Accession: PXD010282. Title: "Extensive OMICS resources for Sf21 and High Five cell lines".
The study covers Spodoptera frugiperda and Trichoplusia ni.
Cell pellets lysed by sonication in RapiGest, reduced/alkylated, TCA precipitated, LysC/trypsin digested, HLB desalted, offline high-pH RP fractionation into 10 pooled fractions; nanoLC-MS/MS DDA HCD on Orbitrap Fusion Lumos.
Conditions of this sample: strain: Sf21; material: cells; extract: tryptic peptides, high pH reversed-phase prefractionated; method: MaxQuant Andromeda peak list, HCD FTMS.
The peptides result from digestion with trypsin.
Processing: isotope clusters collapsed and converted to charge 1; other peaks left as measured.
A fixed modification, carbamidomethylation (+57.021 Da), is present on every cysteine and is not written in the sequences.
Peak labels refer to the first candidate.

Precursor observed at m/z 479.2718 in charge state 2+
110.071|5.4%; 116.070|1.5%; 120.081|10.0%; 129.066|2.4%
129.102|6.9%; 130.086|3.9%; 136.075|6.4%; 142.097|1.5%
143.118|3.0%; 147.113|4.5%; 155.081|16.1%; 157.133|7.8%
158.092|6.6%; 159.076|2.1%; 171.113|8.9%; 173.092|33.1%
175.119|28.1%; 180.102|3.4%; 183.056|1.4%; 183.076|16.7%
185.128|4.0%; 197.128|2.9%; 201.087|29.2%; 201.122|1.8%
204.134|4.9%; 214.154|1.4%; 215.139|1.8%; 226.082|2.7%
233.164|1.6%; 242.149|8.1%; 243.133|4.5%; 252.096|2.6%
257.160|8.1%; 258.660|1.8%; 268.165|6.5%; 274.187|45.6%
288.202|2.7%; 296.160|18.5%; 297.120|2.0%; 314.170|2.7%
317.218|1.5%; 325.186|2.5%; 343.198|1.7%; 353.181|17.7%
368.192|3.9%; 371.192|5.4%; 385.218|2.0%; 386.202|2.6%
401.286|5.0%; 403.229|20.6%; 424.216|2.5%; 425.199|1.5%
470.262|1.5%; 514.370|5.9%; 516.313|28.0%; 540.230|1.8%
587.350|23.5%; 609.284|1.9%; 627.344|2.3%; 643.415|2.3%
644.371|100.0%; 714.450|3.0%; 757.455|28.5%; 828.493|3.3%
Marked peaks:
175.119: y1 +R
274.187: y2 +V
403.229: y3 +E
516.313: y4 +I
258.660: y4(2+)
587.350: y5 +A
644.371: y6 +G
757.455: y7 +L
828.493: y8 +A
201.087: b2 +EA
314.170: b3 +L
371.192: b4 +G
158.092: y1-17
257.160: y2-17
385.218: y3-18
386.202: y3-17
627.344: y6-17
183.076: b2-18
296.160: b3-18
353.181: b4-18
424.216: b5-18
173.092: a2
343.198: a4
470.262: precursor-18(2+)
129.066: int GA
143.118: int LG-28
157.133: int AL-28
171.113: int LG
185.128: int AL
215.139: int IE-28
242.149: int ALG
243.133: int IE
Proposed peptide: EALGAIEVR, 99%
Modified residues: none
Mass error: -0.1 ppm
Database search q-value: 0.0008
Residues the ladder does not order: none